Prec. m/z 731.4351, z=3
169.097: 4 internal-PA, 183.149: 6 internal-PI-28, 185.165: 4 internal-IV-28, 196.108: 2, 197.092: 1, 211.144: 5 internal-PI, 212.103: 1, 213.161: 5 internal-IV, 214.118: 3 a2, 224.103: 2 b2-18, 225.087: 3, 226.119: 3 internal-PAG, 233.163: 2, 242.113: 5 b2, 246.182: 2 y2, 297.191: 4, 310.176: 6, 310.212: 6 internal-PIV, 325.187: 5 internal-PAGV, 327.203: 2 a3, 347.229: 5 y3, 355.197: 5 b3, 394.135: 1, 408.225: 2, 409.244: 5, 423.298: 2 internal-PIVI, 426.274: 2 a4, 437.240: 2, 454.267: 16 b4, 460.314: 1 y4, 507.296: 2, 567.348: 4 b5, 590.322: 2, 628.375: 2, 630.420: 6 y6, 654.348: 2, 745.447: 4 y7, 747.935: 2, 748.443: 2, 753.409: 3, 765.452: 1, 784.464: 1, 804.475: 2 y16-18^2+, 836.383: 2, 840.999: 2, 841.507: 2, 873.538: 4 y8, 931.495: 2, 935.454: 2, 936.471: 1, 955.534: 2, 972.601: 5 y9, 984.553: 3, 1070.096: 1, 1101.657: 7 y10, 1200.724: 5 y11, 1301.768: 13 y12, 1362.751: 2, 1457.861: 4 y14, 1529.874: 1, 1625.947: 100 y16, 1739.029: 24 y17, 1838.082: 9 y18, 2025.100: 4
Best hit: [Carbamidomethyl]-SPIVIPAGVTVEVKDGIITVK
Est. probability: 0.70
Alternative assignments: other (0.30)

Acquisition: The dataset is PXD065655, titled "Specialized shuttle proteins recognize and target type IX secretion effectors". Sample: Flavobacterium johnsoniae. Recorded for this sample: strain: CJ1827 (streptomycin-resistant derivative of ATCC 17061); material: cell lysate; medium: Casitone Yeast Extract (CYE); extract: anti-GFP co-immunoprecipitation after DSSO cross-linking. Digestion enzyme: trypsin. Analysis was carried out on Q Exactive Plus. Fragments with a clear isotope pattern were recalculated as singly charged ions.